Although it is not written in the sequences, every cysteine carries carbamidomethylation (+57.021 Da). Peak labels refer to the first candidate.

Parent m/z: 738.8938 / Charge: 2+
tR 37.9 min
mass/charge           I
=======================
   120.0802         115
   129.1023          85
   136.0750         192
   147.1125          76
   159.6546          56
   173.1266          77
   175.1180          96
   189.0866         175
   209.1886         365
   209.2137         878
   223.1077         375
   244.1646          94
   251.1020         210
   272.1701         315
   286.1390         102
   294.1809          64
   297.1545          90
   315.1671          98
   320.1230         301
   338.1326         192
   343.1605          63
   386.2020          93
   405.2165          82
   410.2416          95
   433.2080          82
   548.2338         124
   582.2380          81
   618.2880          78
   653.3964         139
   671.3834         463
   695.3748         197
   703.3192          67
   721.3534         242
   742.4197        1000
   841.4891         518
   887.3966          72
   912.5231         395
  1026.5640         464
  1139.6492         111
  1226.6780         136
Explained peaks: y1+ +R = 175.1180; y2+ +P = 272.1701; y6+ = 671.3834; y7+ +A = 742.4197; y8+ +V = 841.4891; y9+ +A = 912.5231; y10+ +N = 1026.5640; y11+ +L = 1139.6492; y12+ +S = 1226.6780; y13++ +Y = 695.3748; b2+ +SY = 251.1020; b3+ +S = 338.1326; b3-H2O+ = 320.1230; b4-H2O+ = 433.2080; b5-NH3+ = 548.2338; b6-H2O+ = 618.2880; a2+ = 223.1077; int SLN-H2O = 297.1545; int SLN = 315.1671; int SLNA = 386.2020; immonium Y = 136.0750
First choice: SYSLNAVAGQTIPR
Estimated confidence: 99%
Competing matches: -
Formula: C64H105N19O21 | Theoretical neutral mass: 1475.7732 Da | Precursor error: -0.1 ppm | Bond coverage: 10 of 13 | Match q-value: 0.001 | Source protein: EGF-like domain-containing protein (DDB_G0270488, Q55E77) | Observed mass: 1475.773 Da | Order not shown by the fragments: G9-I12

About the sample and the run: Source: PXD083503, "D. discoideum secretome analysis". Source species: Dictyostelium discoideum. Recorded for this sample: material: culture supernatant (secretome); treatment: starvation; time: 6 h; medium: phosphate buffer-sorbitol with 100 µM CaCl2. Enzyme: trypsin. The instrument was Q Exactive.